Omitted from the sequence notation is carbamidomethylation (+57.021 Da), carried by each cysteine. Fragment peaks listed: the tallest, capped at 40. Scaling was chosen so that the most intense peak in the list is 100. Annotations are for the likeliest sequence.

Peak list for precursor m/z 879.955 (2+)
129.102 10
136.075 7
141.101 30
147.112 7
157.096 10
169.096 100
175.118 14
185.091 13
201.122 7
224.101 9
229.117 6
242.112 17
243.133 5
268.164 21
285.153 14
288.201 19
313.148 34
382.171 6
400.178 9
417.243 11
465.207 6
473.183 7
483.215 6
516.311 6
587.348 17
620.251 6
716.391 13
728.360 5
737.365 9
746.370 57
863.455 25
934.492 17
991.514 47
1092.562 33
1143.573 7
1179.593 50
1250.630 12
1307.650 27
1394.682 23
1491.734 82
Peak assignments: y1 = 175.118, y2 = 288.201, y3 = 417.243, y4 = 516.311, y5 = 587.348, y6 = 716.391, y7 = 863.455, y8 = 934.492, y9 = 991.514, y10 = 1092.562, y11 = 1179.593, y12 = 1250.630, y13 = 1307.650, y14 = 1394.682, y15 = 1491.734, y15(2+) = 746.370, b2 = 169.096, b3 = 268.164, y15-18(2+) = 737.365, a2 = 141.101, int. PS-28 = 157.096, int. PS = 185.091, int. VE-28 = 201.122, int. PSG-18 = 224.101, int. VE = 229.117, int. PSG = 242.112, int. EL = 243.133, int. PSGA = 313.148, int. PSGAS = 400.178
Peptide call: [Delta:H(2)C(2)]-AAVPSGASTGAFEAVELR, good
Explained intensity: 90%
Bonds covered: 16 of 17
Precursor neutral mass: 1757.895 Da

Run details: Proteolytic enzyme: trypsin. The mass spectrometer used was Q Exactive Plus, with HCD as the fragmentation method.